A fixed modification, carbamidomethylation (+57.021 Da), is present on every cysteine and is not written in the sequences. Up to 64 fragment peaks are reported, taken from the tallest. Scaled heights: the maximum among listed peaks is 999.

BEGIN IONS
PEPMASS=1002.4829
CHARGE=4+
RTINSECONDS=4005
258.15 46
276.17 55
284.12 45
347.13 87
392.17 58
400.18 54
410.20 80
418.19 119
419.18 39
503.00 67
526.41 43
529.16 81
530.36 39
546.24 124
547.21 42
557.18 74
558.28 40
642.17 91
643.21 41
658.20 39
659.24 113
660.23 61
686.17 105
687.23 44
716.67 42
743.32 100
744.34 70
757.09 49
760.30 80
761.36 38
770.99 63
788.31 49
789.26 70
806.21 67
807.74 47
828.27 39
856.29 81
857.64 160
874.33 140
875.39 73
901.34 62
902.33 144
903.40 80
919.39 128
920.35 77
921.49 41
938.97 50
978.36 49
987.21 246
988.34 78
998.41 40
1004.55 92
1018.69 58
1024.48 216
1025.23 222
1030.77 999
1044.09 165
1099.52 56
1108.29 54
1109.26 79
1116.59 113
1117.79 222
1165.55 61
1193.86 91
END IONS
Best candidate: GMANEGVFLPPSQFEGLFLSTAHTDEDIENTIQAAEK
Confidence in the match: 90%
Competing matches: none found
Modifications: none; Chemical formula: C176H268N44O61S; Calculated mass: 4005.8942 Da; Error: +2.1 ppm; Source protein: Glutamate-1-semialdehyde 2,1-aminomutase (hemL, P30949); Residues: 386-422; Species: Bacillus subtilis; Measured neutral mass: 4005.902 Da; Residues the ladder does not order: G1-F8, P10-L19, S20-A22, H23-D27, I28-E29, T31-I32, E36-K37
Peaks accounted for: y18++ 987.21, y15++ 857.64, b9-NH3 902.33, y8 874.33, b9 919.39, y5 546.24, y4 418.19, y10 1116.59, b7 or y6 659.24, y7-NH3 743.32, b7-NH3 642.17, y3 347.13, y5-NH3 529.16, y7 760.30, b9-NH3 isotope 903.40, b9 isotope 920.35, y8 isotope 875.39, b8-NH3 789.26, b8 806.21, b9-H2O 901.34, y10-NH3 1099.52, y2 276.17, y4-H2O 400.18, b8-H2O 788.31, y2-H2O 258.15, y5 isotope 547.21, b7-NH3 isotope 643.21, b10-H2O 998.41, y4 isotope 419.18, y7 isotope 761.36

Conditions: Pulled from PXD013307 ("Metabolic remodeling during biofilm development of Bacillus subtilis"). The sample under study is from Bacillus subtilis subsp. subtilis NCIB 3610 = ATCC 6051 = DSM 10. Sample details: strain: NCIB 3610; material: pellicle biofilm cells; time: 32 h. Proteins were subjected to digestion with trypsin. Ion dissociation was performed by HCD. Fragment masses are of low resolution, good to about 0.5 m/z.